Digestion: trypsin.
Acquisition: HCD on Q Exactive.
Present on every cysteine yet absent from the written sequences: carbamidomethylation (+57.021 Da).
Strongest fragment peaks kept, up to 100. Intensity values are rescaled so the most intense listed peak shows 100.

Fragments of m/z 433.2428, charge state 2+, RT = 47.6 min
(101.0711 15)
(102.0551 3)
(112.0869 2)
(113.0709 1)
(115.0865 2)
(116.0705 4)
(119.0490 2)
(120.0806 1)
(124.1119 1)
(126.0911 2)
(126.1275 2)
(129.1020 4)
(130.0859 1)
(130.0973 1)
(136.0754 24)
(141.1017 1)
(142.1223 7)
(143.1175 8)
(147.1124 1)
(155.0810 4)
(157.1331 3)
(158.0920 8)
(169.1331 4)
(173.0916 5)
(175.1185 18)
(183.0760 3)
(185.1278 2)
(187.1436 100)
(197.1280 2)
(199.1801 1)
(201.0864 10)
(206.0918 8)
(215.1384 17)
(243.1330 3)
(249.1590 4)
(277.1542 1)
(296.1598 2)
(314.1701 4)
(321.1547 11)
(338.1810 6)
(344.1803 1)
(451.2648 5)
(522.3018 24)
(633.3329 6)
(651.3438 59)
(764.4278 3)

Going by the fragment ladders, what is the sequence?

For the precursor at m/z 433.2428 in charge state 2+, the neutral mass is 864.471 Da.

y ions in order from the C-terminus, measured from water plus a proton (19.018):
y1 175.1185: +156.1007 = R
y2 338.1810: +163.0625 = Y
y3 451.2648: +113.0838 = L/I
y4 522.3018: +71.0370 = A
y5 651.3438: +129.0420 = E
y6 764.4278: +113.0840 = L/I
From the final y ion to the full peptide (MH+): 101.05 = T

With a proton (1.007) as the starting point, the b ladder from the N-terminus reads:
b2 215.1384: +214.1311 = a gap that could be L/I + T
b3 344.1803: +129.0419 = E

Record: peptide TLEALYR, matched; mass 864.471 Da, calculated. The ladders do not distinguish L from I.

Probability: 99%
Ion assignments: y1 175.1185 | y2 338.1810 | y3 451.2648 | y4 522.3018 | y5 651.3438 | y6 764.4278 | b2 215.1384 | b3 344.1803 | y1-NH3 158.0920 | y2-NH3 321.1547 | y5-H2O 633.3329 | b2-H2O 197.1280 | a2 187.1436 | internal-AL-CO 157.1331 | internal-EA-CO 173.0916 | internal-EA-H2O 183.0760 | internal-AL 185.1278 | internal-EA 201.0864 | internal-LE 243.1330 | internal-LY-CO 249.1590 | internal-LY 277.1542 | internal-LEA-H2O 296.1598 | internal-LEA 314.1701 | imm E 102.0551 | imm R-NH3 112.0869 | imm Y 136.0754